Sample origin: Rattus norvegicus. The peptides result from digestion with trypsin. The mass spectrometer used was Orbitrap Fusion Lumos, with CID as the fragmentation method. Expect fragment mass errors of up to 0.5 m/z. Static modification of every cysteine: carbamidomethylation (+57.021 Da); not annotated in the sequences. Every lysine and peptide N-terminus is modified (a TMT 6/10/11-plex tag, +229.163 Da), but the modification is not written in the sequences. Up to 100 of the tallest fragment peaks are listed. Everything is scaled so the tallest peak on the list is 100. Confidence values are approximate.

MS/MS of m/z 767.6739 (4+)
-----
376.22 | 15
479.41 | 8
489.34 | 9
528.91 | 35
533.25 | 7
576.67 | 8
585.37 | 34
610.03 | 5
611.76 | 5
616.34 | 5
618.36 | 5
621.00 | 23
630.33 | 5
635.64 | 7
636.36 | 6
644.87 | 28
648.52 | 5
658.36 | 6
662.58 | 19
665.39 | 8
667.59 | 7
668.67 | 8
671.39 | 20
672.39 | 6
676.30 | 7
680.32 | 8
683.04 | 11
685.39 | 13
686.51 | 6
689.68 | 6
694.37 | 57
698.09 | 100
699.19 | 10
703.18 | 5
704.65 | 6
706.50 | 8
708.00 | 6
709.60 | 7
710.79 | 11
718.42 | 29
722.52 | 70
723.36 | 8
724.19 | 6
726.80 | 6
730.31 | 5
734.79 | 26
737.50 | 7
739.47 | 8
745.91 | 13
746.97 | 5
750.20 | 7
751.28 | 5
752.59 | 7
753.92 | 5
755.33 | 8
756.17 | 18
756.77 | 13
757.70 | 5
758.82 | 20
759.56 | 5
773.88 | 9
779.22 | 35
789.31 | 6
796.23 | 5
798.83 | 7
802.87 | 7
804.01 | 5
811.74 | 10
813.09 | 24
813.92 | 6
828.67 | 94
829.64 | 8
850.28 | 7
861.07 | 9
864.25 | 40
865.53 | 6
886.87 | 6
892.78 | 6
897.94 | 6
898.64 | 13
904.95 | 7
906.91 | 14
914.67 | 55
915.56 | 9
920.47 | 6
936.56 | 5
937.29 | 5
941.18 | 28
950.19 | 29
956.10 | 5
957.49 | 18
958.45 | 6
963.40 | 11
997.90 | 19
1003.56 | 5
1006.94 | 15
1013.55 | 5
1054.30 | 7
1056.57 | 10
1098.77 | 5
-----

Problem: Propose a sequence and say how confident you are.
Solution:
* EIADLGEVLATAVIPQWQKDEQR, high

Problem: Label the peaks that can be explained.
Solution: 698.09 b12-H2O++, 828.67 y11++, 722.52 y9++, 914.67 y13++, 864.25 y12++, 779.22 y10++, 528.91 b8++, 585.37 b9++, 950.19 y14++, 813.09 b14++, 671.39 b11++ or y15+++, 662.58 b11-H2O++, 957.49 b7, 1006.94 y15++, 756.77 b13++, 1056.57 b8, 958.45 b7 13C, 658.36 b4